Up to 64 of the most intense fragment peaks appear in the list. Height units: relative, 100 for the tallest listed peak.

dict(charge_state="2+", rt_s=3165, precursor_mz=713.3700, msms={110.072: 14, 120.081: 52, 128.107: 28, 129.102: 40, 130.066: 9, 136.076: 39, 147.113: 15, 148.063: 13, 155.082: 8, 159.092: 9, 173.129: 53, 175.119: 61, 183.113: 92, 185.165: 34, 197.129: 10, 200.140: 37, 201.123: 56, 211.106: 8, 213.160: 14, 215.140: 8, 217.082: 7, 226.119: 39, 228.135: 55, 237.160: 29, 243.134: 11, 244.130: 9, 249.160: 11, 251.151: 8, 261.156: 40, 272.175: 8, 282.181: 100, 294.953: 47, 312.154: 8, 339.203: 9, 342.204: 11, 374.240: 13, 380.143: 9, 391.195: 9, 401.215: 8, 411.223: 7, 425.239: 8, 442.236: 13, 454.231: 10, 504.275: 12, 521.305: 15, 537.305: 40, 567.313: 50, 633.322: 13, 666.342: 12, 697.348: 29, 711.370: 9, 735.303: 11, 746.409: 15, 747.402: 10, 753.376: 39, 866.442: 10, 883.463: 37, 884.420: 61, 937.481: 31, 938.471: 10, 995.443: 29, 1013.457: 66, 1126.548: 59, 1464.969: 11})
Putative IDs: {"VTVLEMSEYLNK": "very high, 99%"}
Formula: C63H104N14O21S | Monoisotopic mass: 1424.7221 Da | From protein: Atos homolog protein A (ATOSA, Q32MH5) | Position in protein: 687-698 | Neutral mass: 1424.725 Da | Residues whose order the peaks leave open: V1-T2
Fragment assignments: 129.10 = y1-18; 136.08 = immonium Y; 147.11 = y1; 173.13 = a2; 183.11 = b2-18; 185.17 = int VL-28; 200.14 = int LN-28; 201.12 = b2; 213.16 = int VL; 215.14 = int LE-28; 217.08 = int SE; 228.14 = int LN; 243.13 = int LE; 244.13 = y2-17; 261.16 = y2; 282.18 = b3-18; 342.20 = int VLE; 374.24 = y3; 380.14 = int SEY; 391.20 = int YLN; 537.31 = y4; 666.34 = y5; 753.38 = y6; 884.42 = y7; 995.44 = y8-18; 1013.46 = y8; 1126.55 = y9

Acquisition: Species: Homo sapiens. The protease here was trypsin. Acquired with HCD fragmentation.